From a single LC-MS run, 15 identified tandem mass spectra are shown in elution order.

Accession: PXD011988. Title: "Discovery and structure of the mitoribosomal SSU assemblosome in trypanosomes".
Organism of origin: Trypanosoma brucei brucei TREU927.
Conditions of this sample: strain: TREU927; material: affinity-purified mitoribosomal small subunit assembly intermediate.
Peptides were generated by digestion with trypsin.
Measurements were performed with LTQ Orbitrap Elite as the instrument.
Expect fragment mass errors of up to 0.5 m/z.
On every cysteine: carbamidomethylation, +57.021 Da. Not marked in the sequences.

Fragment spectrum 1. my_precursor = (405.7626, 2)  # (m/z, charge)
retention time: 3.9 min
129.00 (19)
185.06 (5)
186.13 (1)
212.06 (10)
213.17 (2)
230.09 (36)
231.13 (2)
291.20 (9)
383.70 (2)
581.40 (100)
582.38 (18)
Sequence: TKPVIPR
Confidence: 0.90
Next best: none close
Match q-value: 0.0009
Fragment matches: 212.06 [b2-H2O]; 230.09 [b2]; 291.20 [y5^2]; 581.40 [y5]; 582.38 [y5 13C]

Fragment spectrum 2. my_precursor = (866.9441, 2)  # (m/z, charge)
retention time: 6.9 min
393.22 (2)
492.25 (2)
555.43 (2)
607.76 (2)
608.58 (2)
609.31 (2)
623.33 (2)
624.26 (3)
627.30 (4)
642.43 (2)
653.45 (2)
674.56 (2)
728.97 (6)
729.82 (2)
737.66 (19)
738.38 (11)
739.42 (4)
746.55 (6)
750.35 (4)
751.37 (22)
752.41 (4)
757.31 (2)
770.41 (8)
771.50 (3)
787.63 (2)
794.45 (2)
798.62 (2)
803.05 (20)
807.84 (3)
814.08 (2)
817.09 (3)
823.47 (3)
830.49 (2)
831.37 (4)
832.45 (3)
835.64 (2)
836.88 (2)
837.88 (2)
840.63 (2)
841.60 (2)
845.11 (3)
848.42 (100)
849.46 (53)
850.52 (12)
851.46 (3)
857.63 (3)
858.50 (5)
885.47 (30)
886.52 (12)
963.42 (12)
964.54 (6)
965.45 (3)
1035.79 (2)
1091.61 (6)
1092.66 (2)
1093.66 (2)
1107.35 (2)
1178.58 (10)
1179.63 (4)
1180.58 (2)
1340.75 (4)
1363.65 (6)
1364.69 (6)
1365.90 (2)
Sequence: KIQGQSKDPQMVMSR
Confidence: 0.99
Next best: none close
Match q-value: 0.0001
Fragment matches: 393.22 [y3]; 492.25 [y4]; 623.33 [y5]; 624.26 [b6-H2O]; 642.43 [b6]; 746.55 [y13^2]; 751.37 [y6]; 770.41 [b7]; 771.50 [b7 13C]; 803.05 [y14^2]; 831.37 [y7-NH3]; 832.45 [y7-NH3 13C]; 848.42 [y7]; 849.46 [y7 13C]; 885.47 [b8]; 886.52 [b8 13C]; 963.42 [y8]; 1091.61 [y9]; 1178.58 [y10]; 1179.63 [y10 13C]; 1340.75 [b12]; 1363.65 [y12]; 1364.69 [y12 13C]

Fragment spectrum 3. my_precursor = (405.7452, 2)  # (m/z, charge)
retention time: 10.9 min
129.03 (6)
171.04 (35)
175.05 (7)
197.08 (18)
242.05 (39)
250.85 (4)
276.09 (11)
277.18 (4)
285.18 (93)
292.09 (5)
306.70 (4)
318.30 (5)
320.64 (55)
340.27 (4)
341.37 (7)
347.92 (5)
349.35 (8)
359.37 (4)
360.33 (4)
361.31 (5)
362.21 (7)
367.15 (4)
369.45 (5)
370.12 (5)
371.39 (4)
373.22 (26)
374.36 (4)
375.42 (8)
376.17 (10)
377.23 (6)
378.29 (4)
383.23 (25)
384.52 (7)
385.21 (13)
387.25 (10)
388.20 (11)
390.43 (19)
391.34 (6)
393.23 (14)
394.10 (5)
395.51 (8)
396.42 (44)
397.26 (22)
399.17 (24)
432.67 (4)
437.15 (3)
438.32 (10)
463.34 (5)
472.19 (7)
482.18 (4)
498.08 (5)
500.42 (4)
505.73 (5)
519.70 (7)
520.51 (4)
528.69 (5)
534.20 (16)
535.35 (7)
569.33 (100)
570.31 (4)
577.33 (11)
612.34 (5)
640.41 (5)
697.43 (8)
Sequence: LGAPVPTR
Confidence: 0.99
Next best: none close
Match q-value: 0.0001
Fragment matches: 171.04 [b2]; 175.05 [y1]; 242.05 [b3]; 276.09 [y2]; 285.18 [y5^2]; 320.64 [y6^2]; 373.22 [y3]; 374.36 [y3 13C]; 396.42 [precursor-H2O^2]; 438.32 [b5]; 472.19 [y4]; 569.33 [y5]; 570.31 [y5 13C]; 640.41 [y6]; 697.43 [y7]

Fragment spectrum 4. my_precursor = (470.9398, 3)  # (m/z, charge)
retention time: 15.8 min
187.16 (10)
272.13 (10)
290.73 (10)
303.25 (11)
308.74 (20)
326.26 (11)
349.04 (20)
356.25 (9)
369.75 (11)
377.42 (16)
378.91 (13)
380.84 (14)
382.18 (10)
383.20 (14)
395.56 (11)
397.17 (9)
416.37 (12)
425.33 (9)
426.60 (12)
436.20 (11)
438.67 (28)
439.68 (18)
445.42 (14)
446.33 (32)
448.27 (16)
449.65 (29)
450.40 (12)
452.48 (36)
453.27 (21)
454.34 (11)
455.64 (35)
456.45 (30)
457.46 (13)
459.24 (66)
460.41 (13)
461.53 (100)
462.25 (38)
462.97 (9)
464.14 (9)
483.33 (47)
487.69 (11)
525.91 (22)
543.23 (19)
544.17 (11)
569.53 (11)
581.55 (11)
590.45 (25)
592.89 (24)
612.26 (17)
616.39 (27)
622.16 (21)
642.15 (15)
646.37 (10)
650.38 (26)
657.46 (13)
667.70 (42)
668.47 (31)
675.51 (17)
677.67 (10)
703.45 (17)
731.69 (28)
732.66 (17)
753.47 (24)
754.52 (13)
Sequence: RLNVPASNIPTTK
Confidence: 0.90
Next best: none close
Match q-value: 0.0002
Fragment matches: 326.26 [b6^2]; 349.04 [y3]; 356.25 [a3]; 369.75 [b7^2]; 380.84 [y7^2]; 416.37 [y8^2]; 446.33 [y4]; 483.33 [b4 or b9^2]

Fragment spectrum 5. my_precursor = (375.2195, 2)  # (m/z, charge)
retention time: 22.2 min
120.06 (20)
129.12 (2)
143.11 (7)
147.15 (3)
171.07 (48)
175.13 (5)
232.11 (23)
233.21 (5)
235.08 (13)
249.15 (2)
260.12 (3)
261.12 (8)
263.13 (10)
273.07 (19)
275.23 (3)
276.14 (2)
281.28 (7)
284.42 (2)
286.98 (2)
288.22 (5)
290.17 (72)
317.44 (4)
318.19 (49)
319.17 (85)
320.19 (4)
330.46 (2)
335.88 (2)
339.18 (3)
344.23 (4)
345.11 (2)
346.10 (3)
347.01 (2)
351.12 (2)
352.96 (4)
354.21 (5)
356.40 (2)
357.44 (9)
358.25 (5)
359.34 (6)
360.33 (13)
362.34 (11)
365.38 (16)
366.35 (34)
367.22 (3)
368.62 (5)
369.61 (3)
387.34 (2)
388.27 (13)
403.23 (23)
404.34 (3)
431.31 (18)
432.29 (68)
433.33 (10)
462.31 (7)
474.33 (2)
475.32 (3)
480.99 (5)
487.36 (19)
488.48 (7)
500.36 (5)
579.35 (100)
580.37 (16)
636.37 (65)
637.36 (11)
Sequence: IGFLSGR
Confidence: 0.99
Next best: none close
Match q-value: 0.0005
Fragment matches: 120.06 [imm. F]; 143.11 [a2]; 171.07 [b2]; 175.13 [y1]; 232.11 [y2]; 290.17 [a3]; 318.19 [b3]; 319.17 [y3]; 366.35 [precursor-H2O^2]; 431.31 [b4]; 432.29 [y4]; 433.33 [y4 13C]; 500.36 [b5-H2O]; 579.35 [y5]; 580.37 [y5 13C]; 636.37 [y6]; 637.36 [y6 13C]

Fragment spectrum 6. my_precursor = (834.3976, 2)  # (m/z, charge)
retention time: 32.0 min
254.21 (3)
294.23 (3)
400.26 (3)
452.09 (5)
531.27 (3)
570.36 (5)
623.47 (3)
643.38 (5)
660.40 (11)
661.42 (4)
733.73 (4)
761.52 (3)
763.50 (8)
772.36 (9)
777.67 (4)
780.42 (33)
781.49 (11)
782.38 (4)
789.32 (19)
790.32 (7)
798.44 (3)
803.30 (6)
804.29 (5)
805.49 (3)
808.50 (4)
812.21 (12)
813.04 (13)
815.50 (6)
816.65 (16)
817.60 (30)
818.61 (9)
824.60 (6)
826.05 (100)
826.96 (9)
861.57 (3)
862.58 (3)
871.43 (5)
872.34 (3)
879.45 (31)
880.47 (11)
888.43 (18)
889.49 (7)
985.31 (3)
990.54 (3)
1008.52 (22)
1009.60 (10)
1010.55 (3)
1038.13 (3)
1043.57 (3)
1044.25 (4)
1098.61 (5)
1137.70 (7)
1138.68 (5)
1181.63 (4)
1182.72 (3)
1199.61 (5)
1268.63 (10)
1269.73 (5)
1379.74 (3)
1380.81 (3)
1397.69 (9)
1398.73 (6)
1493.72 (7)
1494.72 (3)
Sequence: NREMEEVPLTYMR
Confidence: 0.99
Next best: none close
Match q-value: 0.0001
Fragment matches: 254.21 [b2-NH3]; 400.26 [b3]; 531.27 [b4]; 570.36 [y4]; 643.38 [b5-NH3]; 660.40 [b5]; 661.42 [b5 13C]; 763.50 [y6-NH3]; 772.36 [b6-NH3]; 780.42 [y6]; 781.49 [y6 13C]; 789.32 [b6]; 790.32 [b6 13C]; 861.57 [y7-H2O]; 862.58 [y7-NH3]; 871.43 [b7-NH3]; 872.34 [b7-NH3 13C]; 879.45 [y7]; 880.47 [y7 13C]; 888.43 [b7]; 889.49 [b7 13C]; 990.54 [y8-H2O]; 1008.52 [y8]; 1009.60 [y8 13C]; 1098.61 [b9]; 1137.70 [y9]; 1138.68 [y9 13C]; 1181.63 [b10-H2O]; 1199.61 [b10]; 1268.63 [y10]; 1269.73 [y10 13C]; 1379.74 [y11-H2O]; 1380.81 [y11-H2O 13C]; 1397.69 [y11]; 1398.73 [y11 13C]; 1493.72 [b12]; 1494.72 [b12 13C]

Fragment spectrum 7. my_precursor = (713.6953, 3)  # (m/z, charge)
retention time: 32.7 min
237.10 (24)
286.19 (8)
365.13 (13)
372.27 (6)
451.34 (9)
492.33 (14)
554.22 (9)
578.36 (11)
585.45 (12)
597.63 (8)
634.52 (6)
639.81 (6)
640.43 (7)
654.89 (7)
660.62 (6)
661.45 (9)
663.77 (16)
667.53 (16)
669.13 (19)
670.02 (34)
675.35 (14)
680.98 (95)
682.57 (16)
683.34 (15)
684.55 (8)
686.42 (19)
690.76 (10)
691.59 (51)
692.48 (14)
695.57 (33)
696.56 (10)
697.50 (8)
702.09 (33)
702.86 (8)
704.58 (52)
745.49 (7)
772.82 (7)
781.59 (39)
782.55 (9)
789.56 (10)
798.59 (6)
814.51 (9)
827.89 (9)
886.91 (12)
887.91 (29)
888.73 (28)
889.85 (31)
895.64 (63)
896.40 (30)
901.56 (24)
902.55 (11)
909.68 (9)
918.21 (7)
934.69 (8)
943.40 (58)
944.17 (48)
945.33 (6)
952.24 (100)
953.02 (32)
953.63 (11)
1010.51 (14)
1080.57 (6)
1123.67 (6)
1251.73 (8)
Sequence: VHQNVVESMTISQGHGIFR
Confidence: 0.99
Next best: none close
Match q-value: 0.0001
Fragment matches: 237.10 [b2]; 365.13 [b3]; 451.34 [y8^2 or a4]; 492.33 [y4]; 578.36 [b5]; 663.77 [b12^2]; 667.53 [y12^2]; 680.98 [y18^3]; 686.42 [y6]; 781.59 [y14^2]; 814.51 [y7]; 887.91 [y16^2]; 901.56 [y8]; 902.55 [y8 13C]; 909.68 [b17^2]; 952.24 [y17^2]

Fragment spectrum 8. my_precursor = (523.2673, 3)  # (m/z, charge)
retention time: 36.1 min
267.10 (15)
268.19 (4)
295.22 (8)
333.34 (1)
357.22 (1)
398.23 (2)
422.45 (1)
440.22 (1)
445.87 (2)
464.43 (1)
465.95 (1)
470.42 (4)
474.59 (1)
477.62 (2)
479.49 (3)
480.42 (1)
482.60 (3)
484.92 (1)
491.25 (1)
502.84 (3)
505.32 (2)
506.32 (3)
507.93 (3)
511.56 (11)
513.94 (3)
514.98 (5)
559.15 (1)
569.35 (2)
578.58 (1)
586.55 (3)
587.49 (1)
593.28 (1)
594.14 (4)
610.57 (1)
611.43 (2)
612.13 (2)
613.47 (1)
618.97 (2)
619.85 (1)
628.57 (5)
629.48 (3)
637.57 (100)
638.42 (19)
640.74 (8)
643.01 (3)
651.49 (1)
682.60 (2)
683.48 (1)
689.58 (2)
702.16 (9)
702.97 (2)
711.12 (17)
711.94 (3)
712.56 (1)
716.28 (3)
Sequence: FFSNDQFLVHSVK
Confidence: 0.99
Next best: none close
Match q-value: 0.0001
Fragment matches: 267.10 [a2]; 295.22 [b2]; 470.42 [y4]; 569.35 [y5]; 611.43 [b5]; 637.57 [y11^2]; 702.16 [y12-H2O^2]; 711.12 [y12^2]

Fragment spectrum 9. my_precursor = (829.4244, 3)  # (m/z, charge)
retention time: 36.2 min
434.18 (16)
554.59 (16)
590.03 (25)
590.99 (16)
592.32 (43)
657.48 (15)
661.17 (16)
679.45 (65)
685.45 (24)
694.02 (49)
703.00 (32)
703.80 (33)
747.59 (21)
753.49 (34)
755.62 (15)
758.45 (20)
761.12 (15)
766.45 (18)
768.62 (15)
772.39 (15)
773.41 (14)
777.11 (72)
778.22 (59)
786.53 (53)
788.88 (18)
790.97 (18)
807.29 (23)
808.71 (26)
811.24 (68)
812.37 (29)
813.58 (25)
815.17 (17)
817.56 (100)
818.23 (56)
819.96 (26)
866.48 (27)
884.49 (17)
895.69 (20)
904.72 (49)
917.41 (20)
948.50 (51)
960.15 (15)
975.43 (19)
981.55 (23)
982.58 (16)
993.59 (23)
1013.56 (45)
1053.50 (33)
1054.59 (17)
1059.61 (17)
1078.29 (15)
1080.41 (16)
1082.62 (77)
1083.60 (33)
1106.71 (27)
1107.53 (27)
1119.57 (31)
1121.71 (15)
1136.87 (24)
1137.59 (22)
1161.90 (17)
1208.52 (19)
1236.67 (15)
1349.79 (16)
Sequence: VPPGEATTLDTPGIGSGTGVSGTTSVK
Confidence: 0.90
Next best: none close
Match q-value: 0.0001
Fragment matches: 434.18 [y4]; 592.32 [y6]; 679.45 [y7]; 703.00 [y16^2]; 703.80 [b15^2]; 747.59 [b16^2]; 753.49 [b8 or y17^2]; 811.24 [y18^2]; 817.56 [b18-H2O^2 or y9-H2O]; 866.48 [b9]; 895.69 [b20-H2O^2]; 904.72 [b20^2]; 981.55 [b10]; 982.58 [b10 13C]; 993.59 [y11]; 1080.41 [y12]; 1082.62 [b11]; 1083.60 [b11 13C]; 1137.59 [y13]; 1236.67 [b13]; 1349.79 [b14]

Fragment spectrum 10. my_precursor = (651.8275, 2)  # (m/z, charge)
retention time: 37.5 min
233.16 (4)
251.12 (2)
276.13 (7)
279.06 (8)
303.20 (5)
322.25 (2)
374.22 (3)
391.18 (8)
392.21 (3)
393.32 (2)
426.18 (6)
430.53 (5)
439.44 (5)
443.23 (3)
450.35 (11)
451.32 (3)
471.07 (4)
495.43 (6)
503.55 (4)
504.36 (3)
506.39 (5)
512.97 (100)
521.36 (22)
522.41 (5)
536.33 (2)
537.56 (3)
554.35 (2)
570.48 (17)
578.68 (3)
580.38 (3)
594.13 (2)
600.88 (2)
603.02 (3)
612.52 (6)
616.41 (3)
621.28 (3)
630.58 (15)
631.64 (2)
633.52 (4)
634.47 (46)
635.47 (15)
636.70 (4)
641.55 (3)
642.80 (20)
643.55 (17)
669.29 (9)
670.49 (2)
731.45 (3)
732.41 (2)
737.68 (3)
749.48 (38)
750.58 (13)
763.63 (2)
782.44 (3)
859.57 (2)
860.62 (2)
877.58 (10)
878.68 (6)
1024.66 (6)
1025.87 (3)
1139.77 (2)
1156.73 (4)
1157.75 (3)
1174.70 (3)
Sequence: YDFQDLAFRK
Confidence: 0.99
Next best: none close
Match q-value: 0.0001
Fragment matches: 251.12 [a2]; 279.06 [b2]; 303.20 [y2]; 426.18 [b3]; 450.35 [y3]; 451.32 [y3 13C]; 512.97 [y8^2]; 521.36 [y4]; 522.41 [y4 13C]; 536.33 [b4-H2O]; 554.35 [b4]; 570.48 [y9^2]; 616.41 [y5-H2O]; 634.47 [y5]; 635.47 [y5 13C]; 642.80 [precursor-H2O^2]; 669.29 [b5]; 731.45 [y6-H2O]; 749.48 [y6]; 750.58 [y6 13C]; 782.44 [b6]; 859.57 [y7-H2O]; 877.58 [y7]; 878.68 [y7 13C]; 1024.66 [y8]; 1156.73 [b9]; 1157.75 [b9 13C]

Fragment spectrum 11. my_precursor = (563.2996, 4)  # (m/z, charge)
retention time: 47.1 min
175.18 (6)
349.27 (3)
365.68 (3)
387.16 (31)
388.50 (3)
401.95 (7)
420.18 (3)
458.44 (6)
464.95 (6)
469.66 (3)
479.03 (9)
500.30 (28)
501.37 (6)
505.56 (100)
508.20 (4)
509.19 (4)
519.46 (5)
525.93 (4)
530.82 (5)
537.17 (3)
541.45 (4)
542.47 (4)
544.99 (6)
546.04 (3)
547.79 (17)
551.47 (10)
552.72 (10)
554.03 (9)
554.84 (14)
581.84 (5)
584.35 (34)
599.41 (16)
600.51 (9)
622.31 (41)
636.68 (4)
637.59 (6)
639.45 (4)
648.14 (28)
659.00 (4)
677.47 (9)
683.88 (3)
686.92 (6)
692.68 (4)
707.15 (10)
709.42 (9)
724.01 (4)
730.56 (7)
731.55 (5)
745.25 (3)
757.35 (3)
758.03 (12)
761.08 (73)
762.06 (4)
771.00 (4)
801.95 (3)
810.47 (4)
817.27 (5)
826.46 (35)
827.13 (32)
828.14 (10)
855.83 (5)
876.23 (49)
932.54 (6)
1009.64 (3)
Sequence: KSSHLVLTLAEDPEMVLPDR
Confidence: 0.99
Next best: none close
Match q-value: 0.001
Fragment matches: 175.18 [y1]; 387.16 [y3]; 479.03 [y8^2]; 500.30 [y4]; 501.37 [y4 13C]; 525.93 [b10^2]; 551.47 [b15^3]; 584.35 [b16^3]; 599.41 [y5]; 622.31 [b17^3]; 648.14 [b12^2]; 730.56 [y6]; 761.08 [b14^2]; 826.46 [b15^2]; 876.23 [b16^2]; 932.54 [b17^2]

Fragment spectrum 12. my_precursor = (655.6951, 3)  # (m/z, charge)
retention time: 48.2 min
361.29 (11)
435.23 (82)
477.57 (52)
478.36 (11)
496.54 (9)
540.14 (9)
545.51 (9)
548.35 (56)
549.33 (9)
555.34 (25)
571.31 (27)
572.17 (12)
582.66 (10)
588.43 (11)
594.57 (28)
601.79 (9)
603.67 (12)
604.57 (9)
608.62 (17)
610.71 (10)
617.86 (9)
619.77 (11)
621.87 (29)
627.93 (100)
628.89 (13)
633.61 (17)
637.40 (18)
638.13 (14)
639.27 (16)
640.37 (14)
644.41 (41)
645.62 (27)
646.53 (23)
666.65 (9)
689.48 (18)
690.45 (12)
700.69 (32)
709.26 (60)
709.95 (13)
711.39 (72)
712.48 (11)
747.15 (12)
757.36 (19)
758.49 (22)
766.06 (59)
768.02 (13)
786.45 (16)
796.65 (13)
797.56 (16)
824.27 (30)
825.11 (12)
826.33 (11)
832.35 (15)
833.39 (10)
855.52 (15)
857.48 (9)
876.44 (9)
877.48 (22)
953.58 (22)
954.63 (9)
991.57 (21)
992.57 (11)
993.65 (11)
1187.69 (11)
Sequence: VLLNKEESVELYLPYR
Confidence: 0.90
Next best: none close
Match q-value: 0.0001
Fragment matches: 435.23 [y3]; 477.57 [y7^2]; 548.35 [y4]; 549.33 [y4 13C]; 571.31 [b10^2]; 627.93 [b11^2]; 709.26 [b12^2]; 711.39 [y5]; 712.48 [y5 13C]; 766.06 [b13^2]; 953.58 [y7]; 954.63 [y7 13C]

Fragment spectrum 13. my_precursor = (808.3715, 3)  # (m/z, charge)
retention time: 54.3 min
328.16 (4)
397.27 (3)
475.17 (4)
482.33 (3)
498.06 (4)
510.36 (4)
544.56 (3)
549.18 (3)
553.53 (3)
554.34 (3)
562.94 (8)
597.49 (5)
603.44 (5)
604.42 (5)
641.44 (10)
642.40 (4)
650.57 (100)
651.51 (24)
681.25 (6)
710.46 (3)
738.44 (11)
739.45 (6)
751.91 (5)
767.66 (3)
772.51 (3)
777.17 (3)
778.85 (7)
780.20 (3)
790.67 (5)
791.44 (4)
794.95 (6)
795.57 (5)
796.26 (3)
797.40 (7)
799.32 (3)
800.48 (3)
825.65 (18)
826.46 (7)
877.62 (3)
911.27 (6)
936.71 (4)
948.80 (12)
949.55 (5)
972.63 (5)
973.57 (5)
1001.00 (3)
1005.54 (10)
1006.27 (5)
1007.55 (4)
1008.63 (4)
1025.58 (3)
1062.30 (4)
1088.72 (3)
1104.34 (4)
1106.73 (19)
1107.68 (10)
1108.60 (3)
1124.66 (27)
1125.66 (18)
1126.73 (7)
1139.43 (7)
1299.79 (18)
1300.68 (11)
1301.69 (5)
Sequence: EATLIDNHMVPDDFSGGAFMQK
Confidence: 0.90
Next best: none close
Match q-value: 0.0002
Fragment matches: 397.27 [b4-H2O]; 510.36 [b5-H2O]; 641.44 [y12-H2O^2]; 650.57 [y12^2]; 738.44 [y7]; 825.65 [y8 or y15-NH3^2]; 948.80 [y17^2]; 972.63 [y9]; 1007.55 [b9-H2O]; 1025.58 [b9]; 1106.73 [b10-H2O]; 1107.68 [b10-H2O 13C]; 1124.66 [b10]; 1125.66 [b10 13C]; 1299.79 [y12]; 1300.68 [y12 13C]

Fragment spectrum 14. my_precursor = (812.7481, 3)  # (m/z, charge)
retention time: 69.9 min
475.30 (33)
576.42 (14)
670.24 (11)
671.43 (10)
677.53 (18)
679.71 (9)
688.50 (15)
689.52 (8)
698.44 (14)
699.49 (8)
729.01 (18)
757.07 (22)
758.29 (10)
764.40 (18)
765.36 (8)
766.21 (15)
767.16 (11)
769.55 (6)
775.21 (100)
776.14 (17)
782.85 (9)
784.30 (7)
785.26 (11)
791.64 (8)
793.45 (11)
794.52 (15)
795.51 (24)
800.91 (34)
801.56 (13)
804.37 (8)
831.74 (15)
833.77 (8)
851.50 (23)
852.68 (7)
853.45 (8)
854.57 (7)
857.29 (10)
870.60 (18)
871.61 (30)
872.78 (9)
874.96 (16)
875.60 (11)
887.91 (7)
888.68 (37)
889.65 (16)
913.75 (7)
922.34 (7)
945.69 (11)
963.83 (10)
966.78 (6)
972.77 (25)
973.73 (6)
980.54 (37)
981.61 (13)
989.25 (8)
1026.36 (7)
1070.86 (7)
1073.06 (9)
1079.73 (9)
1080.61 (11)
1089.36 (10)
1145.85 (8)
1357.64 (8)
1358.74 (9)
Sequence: FLEANLSLPEGWVESSTTSLQK
Confidence: 0.90
Next best: none close
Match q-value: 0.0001
Fragment matches: 475.30 [y4]; 576.42 [y5]; 677.53 [y6]; 679.71 [b12^2]; 688.50 [b6]; 689.52 [b6 13C]; 729.01 [b13^2]; 764.40 [y7]; 765.36 [y7 13C]; 775.21 [y14^2]; 793.45 [b14^2]; 831.74 [y15^2]; 851.50 [y8]; 852.68 [y8 13C]; 870.60 [b8-H2O]; 871.61 [b16-H2O^2]; 874.96 [y16^2]; 888.68 [b8]; 889.65 [b8 13C]; 972.77 [b18-H2O^2]; 980.54 [y9]; 1079.73 [y10]; 1357.64 [b12]

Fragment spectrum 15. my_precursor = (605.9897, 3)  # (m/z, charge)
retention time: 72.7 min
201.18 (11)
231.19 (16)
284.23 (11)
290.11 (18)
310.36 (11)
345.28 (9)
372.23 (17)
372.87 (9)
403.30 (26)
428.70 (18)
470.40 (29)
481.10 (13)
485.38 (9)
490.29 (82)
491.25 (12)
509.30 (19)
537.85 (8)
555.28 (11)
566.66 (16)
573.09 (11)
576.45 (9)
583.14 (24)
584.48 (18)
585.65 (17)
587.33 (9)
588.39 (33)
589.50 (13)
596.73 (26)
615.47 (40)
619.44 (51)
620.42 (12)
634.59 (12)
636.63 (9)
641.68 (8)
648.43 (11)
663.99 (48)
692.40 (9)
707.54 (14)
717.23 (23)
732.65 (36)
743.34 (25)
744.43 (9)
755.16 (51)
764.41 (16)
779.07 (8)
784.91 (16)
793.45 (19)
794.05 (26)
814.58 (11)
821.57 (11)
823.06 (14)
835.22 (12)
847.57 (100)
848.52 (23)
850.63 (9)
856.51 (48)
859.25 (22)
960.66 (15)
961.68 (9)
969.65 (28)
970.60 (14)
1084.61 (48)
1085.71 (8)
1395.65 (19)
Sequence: MVLDGVQLLDIESIDR
Confidence: 0.99
Next best: none close
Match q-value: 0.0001
Fragment matches: 231.19 [b2]; 290.11 [y2]; 310.36 [y5^2]; 403.30 [y3]; 428.70 [b8^2]; 481.10 [y8^2]; 485.38 [b9^2]; 490.29 [y4]; 491.25 [y4 13C]; 615.47 [b6]; 619.44 [y5]; 620.42 [y5 13C]; 663.99 [b12^2]; 707.54 [b13^2]; 732.65 [y6]; 743.34 [b7]; 744.43 [b7 13C]; 755.16 [b14-H2O^2]; 764.41 [b14^2]; 793.45 [y14^2]; 821.57 [b15^2]; 847.57 [y7]; 848.52 [y7 13C]; 856.51 [b8]; 960.66 [y8]; 961.68 [y8 13C]; 969.65 [b9]; 970.60 [b9 13C]; 1084.61 [b10]; 1085.71 [b10 13C]